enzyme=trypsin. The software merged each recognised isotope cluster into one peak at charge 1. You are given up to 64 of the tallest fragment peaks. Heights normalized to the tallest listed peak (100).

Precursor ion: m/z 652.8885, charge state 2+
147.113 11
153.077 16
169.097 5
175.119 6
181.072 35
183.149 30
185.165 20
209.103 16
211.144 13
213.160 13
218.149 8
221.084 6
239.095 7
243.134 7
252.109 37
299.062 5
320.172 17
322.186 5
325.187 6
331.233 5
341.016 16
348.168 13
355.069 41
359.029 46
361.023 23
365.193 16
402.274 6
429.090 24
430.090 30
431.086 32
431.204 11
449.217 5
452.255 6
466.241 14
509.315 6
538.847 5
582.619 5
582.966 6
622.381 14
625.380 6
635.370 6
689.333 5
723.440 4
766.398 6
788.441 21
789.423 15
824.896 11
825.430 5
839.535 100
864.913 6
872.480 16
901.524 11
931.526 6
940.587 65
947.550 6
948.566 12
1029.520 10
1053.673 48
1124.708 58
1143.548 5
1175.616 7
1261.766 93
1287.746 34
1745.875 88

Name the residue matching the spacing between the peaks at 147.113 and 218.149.
The gap amounts to 71.036; the matching residue is alanine (A) at residue mass 71.037.

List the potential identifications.
  (carb)-HALTPNILALAK (90%)

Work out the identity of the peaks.
| m/z | ion |
|---|---|
| 147.113 | y1 |
| 218.149 | y2 |
| 331.233 | y3 |
| 402.274 | y4 |
| 839.535 | y8 |
| 940.587 | y9 |
| 1053.673 | y10 |
| 1124.708 | y11 |
| 181.072 | b1 |
| 252.109 | b2 |
| 365.193 | b3 |
| 466.241 | b4 |
| 452.255 | b8 2+ |
| 153.077 | a1 |
| 325.187 | internal-PNI |

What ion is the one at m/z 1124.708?
That's y11 at m/z 1124.708, in other words the last 11 residues (ALTPNILALAK), charge 1+.

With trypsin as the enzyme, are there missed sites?
Zero missed sites.

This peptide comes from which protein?
Cullin-associated NEDD8-dissociated protein 1 (LOC118274220, A0A2H1WDM1, Spodoptera frugiperda), residues 745 to 756 (shared; other genes: 1).

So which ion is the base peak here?
m/z 839.535 is y8: the last 8 residues (PNILALAK), charge 1+.